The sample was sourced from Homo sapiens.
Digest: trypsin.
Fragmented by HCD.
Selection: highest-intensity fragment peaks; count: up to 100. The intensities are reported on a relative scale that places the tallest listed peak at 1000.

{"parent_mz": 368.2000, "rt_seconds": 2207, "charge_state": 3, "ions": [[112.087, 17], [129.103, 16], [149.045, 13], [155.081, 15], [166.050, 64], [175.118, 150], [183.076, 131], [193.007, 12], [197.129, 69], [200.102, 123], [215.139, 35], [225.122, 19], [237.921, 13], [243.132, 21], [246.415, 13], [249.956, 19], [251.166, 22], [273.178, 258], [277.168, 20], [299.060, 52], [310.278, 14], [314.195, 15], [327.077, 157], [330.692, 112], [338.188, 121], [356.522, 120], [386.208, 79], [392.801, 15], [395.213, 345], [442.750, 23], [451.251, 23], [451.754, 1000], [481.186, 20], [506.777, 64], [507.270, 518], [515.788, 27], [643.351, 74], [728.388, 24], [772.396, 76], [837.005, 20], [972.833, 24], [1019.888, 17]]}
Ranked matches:
1. AQIEDTLRR with an M+1 precursor: fairly confident, 90%
Modifications: none | Calculated mass: 1100.5938 Da | Backbone bonds with an ion: 6 of 8 | Taxon: Homo sapiens | Residues the ladder does not order: T6-R8
Ion assignments:
y1: 175.118
y4 2+: 273.178
y5 2+: 330.692
y6 2+: 395.213
y7 2+: 451.754
y8 2+: 515.788
b2: 200.102
y2-NH3: 314.195
y5-NH3: 643.351
y6-NH3: 772.396
y6-H2O 2+: 386.208
y7-H2O 2+: 442.750
y8-H2O 2+: 506.777
y8-NH3 2+: 507.270
b2-NH3: 183.076
int TL-H2O: 197.129
int TL: 215.139
int IE-H2O: 225.122
int IE: 243.132
immonium R-NH3: 112.087